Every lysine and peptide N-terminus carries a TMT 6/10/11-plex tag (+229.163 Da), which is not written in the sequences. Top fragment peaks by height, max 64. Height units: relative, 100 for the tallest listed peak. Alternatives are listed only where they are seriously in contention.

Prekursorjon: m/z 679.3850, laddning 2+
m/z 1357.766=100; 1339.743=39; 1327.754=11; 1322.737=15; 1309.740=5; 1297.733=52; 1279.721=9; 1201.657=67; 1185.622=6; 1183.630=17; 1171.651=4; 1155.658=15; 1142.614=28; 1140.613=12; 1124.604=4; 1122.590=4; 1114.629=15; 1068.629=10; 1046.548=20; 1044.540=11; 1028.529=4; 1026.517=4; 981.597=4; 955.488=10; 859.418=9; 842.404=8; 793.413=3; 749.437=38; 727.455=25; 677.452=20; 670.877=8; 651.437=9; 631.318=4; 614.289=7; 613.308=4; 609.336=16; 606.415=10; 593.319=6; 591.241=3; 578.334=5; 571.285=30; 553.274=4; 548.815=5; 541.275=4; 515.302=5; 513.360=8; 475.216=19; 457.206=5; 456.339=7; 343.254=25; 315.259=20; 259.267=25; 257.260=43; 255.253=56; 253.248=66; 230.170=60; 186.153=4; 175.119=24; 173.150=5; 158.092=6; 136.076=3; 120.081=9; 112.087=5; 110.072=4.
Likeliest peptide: IIGVDLFSSR plus a sodium ion in place of a proton (+21.982 Da), site not determined
Estimated probability: 0.40
Observed mass: 1356.755 Da
Peak assignments: immonium R-NH3 at 112.087, immonium F at 120.081, y1-NH3 at 158.092, y1 at 175.119, cleaved tag at 230.170, a1 at 315.259, b1 at 343.254, b2 at 456.339, b3 at 513.360, y5 at 609.336, parent-NH3 2+ at 670.877, b5 at 749.437, parent at 1357.766

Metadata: The biological source of the sample is Lathyrus oleraceus subsp. oleraceus. Sample conditions: material: seed protein isolate. Enzymatic digestion was performed using trypsin. The mass spectrometer was Q Exactive.